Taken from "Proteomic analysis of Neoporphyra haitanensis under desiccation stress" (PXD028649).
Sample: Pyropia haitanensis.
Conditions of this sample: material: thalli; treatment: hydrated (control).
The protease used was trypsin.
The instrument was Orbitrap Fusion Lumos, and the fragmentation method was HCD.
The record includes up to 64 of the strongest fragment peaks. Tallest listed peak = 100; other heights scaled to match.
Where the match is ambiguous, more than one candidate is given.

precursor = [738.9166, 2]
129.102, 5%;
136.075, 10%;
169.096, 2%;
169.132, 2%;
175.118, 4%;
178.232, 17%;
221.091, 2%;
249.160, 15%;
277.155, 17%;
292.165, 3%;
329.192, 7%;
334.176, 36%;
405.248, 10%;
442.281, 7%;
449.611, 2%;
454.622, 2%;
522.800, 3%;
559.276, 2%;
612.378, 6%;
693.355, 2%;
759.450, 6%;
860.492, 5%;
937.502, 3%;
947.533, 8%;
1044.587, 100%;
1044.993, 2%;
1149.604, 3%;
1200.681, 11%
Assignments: 136.075 (Imm-Y); 175.118 (y1); 221.091 (internal YG); 249.160 (a2); 277.155 (b2); 329.192 (y3); 334.176 (b3); 442.281 (y4); 522.800 (y10 2+); 612.378 (y6); 759.450 (y7); 860.492 (y8); 947.533 (y9); 1044.587 (y10); 1200.681 (y12)
Peptide: LYGVPSTFGILPGR, 0.99
PTMs: none
Calculated monoisotopic mass: 1475.8136 Da
Mass error: +3.4 ppm
Intensity explained: 81%
Observed mass: 1475.819 Da
Residues whose order the peaks leave open: L1-Y2, G9-I10, P12-G13